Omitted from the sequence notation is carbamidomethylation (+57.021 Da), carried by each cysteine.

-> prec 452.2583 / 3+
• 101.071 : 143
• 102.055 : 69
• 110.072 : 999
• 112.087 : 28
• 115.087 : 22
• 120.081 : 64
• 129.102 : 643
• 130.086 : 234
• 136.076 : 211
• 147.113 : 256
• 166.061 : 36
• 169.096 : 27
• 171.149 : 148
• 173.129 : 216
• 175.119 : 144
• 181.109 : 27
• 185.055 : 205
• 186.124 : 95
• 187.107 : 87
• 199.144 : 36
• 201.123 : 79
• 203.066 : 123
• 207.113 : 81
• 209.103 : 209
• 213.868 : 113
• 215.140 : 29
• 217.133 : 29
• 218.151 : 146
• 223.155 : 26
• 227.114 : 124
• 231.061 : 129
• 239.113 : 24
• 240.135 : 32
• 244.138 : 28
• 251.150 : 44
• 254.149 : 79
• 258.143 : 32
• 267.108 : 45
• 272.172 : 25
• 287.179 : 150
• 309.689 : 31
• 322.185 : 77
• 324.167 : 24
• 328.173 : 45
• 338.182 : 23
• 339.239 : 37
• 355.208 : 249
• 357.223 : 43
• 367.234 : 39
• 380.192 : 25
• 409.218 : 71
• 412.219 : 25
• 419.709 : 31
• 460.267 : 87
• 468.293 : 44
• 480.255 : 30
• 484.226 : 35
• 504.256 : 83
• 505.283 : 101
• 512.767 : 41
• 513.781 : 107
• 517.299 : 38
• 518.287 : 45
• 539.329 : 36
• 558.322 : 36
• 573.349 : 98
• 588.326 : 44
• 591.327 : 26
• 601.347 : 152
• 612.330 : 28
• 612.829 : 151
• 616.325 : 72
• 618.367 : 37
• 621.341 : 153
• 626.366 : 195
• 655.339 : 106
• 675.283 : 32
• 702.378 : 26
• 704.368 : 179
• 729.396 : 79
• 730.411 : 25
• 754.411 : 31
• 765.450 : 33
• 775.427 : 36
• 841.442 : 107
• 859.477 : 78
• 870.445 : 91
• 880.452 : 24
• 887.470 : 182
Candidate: LSRPFQSAIHAK (high, 99%)
Precursor error: +1.0 ppm; Matched intensity: 57%; Bonds covered: 10 of 11
Fragment ions: y1 = 147.11, y2 = 218.15, y3 = 355.21, y4 = 468.29, y5 = 539.33, y6 = 626.37, y7 = 754.41, y11(2+) = 621.34, b2 = 201.12, b3 = 357.22, b5 = 601.35, b6 = 729.40, b8 = 887.47, y1-H2O = 129.10, y1-NH3 = 130.09, y3-NH3 = 338.18, y11-H2O(2+) = 612.33, y11-NH3(2+) = 612.83, b8-NH3 = 870.45, a2 = 173.13, a5 = 573.35, a8 = 859.48, int. HA-CO = 181.11, int. HA = 209.10, int. IH-CO = 223.16, int. SR = 244.14, int. IH = 251.15, int. AIH = 322.19, int. SAIH = 409.22, imm Q = 101.07, imm H = 110.07, imm R-NH3 = 112.09, imm F = 120.08

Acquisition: The origin of the sample is Dreissena polymorpha. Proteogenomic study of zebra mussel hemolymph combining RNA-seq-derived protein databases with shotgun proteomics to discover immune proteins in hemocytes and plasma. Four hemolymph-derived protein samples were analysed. enzyme=trypsin. Analysis was carried out on Q Exactive.